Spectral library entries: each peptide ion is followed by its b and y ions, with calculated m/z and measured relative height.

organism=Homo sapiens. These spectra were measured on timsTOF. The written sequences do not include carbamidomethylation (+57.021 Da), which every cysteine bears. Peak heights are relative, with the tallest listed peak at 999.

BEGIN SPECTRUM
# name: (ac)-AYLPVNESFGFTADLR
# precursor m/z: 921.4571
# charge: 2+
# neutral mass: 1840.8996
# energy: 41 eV
| Product m/z | INTENSITY | Annotation |
| :-: | :-: | :-: |
| 277.118 | 576 | b2 |
| 288.203 | 783 | y2 |
| 390.202 | 256 | b3 |
| 403.230 | 200 | y3 |
| 487.255 | 336 | b4 |
| 575.315 | 551 | y5 |
| 586.324 | 336 | b5 |
| 722.383 | 655 | y6 |
| 779.405 | 431 | y7 |
| 829.409 | 759 | b7 |
| 916.441 | 719 | b8 |
| 926.473 | 536 | y8 |
| 1013.505 | 240 | y9 |
| 1142.548 | 999 | y10 |
| 1256.591 | 480 | y11 |
| 1452.712 | 679 | y13 |
END SPECTRUM

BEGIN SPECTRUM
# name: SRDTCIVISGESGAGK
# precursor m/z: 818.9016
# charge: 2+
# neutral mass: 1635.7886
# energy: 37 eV
| Product m/z | INTENSITY | Annotation |
| :-: | :-: | :-: |
| 605.289 | 652 | y7 |
| 620.246 | 630 | b5 |
| 692.321 | 749 | y8 |
| 733.330 | 793 | b6 |
| 805.405 | 521 | y9 |
| 832.398 | 695 | b7 |
| 904.473 | 999 | y10 |
| 945.482 | 445 | b8 |
| 1017.557 | 586 | y11 |
| 1362.632 | 684 | b13 |
| 1433.669 | 369 | b14 |
END SPECTRUM

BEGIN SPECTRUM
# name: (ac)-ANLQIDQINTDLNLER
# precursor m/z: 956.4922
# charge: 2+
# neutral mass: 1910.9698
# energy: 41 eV
| Product m/z | INTENSITY | Annotation |
| :-: | :-: | :-: |
| 228.098 | 253 | b2 |
| 304.162 | 298 | y2 |
| 341.182 | 581 | b3 |
| 417.246 | 855 | y3 |
| 469.241 | 686 | b4 |
| 531.289 | 462 | y4 |
| 582.325 | 999 | b5 |
| 644.373 | 383 | y5 |
| 697.352 | 308 | b6 |
| 759.400 | 437 | y6 |
| 825.410 | 268 | b7 |
| 860.447 | 626 | y7 |
| 938.494 | 318 | b8 |
| 974.490 | 239 | y8 |
| 1087.574 | 368 | y9 |
| 1153.585 | 418 | b10 |
| 1215.633 | 328 | y10 |
| 1330.660 | 229 | y11 |
| 1443.744 | 477 | y12 |
| 1571.802 | 219 | y13 |
END SPECTRUM

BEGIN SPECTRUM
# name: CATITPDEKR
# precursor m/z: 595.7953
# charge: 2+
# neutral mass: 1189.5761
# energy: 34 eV
| Product m/z | INTENSITY | Annotation |
| :-: | :-: | :-: |
| 333.123 | 518 | b3 |
| 432.257 | 357 | y3 |
| 446.207 | 241 | b4 |
| 547.254 | 175 | b5 |
| 547.283 | 139 | y4 |
| 644.336 | 353 | y5 |
| 745.384 | 999 | y6 |
| 858.468 | 263 | y7 |
| 888.377 | 186 | b8 |
| 959.516 | 991 | y8 |
| 1030.553 | 131 | y9 |
END SPECTRUM

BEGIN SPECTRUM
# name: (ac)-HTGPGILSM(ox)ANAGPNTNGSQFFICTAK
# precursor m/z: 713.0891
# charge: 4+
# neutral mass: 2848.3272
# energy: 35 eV
| Product m/z | INTENSITY | Annotation |
| :-: | :-: | :-: |
| 479.228 | 380 | y4 |
| 592.312 | 902 | y5 |
| 633.301 | 999 | b13++ |
| 739.381 | 902 | y6 |
| 856.907 | 593 | y16++ |
| 886.449 | 625 | y7 |
| 918.421 | 432 | b19++ |
| 952.456 | 335 | b9 |
| 1014.508 | 954 | y8 |
| 1101.540 | 451 | y9 |
| 1137.536 | 658 | b11 |
| 1158.561 | 303 | y10 |
| 1265.594 | 226 | b13 |
END SPECTRUM

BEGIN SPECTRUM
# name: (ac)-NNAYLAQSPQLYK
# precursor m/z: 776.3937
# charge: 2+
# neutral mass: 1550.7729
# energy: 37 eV
| Product m/z | INTENSITY | Annotation |
| :-: | :-: | :-: |
| 271.104 | 869 | b2 |
| 342.141 | 686 | b3 |
| 423.260 | 686 | y3 |
| 505.204 | 339 | b4 |
| 618.288 | 339 | b5 |
| 648.372 | 434 | y5 |
| 735.404 | 990 | y6 |
| 817.384 | 269 | b7 |
| 863.462 | 999 | y7 |
| 904.416 | 981 | b8 |
| 934.499 | 842 | y8 |
| 1047.583 | 513 | y9 |
| 1210.647 | 452 | y10 |
| 1281.684 | 339 | y11 |
END SPECTRUM

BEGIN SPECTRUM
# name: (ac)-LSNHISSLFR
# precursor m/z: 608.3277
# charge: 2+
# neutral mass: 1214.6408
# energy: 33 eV
| Product m/z | INTENSITY | Annotation |
| :-: | :-: | :-: |
| 357.177 | 463 | b3 |
| 494.236 | 327 | b4 |
| 607.320 | 898 | b5 |
| 609.336 | 435 | y5 |
| 722.420 | 999 | y6 |
| 859.478 | 751 | y7 |
| 894.468 | 333 | b8 |
| 973.521 | 497 | y8 |
| 1060.553 | 288 | y9 |
END SPECTRUM

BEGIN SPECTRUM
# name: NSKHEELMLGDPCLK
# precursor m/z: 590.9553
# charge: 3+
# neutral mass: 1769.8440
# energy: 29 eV
| Product m/z | INTENSITY | Annotation |
| :-: | :-: | :-: |
| 330.177 | 166 | b3 |
| 363.164 | 487 | b6++ |
| 401.710 | 308 | y7++ |
| 419.706 | 259 | b7++ |
| 467.236 | 478 | b4 |
| 485.227 | 999 | b8++ |
| 517.280 | 651 | y4 |
| 541.769 | 308 | b9++ |
| 570.279 | 432 | b10++ |
| 627.793 | 259 | b11++ |
| 632.307 | 166 | y5 |
| 689.329 | 558 | y6 |
| 725.321 | 330 | b6 |
| 756.334 | 333 | b13++ |
| 802.413 | 244 | y7 |
| 812.877 | 256 | b14++ |
| 838.405 | 234 | b7 |
| 933.453 | 274 | y8 |
| 969.446 | 117 | b8 |
| 1046.537 | 142 | y9 |
END SPECTRUM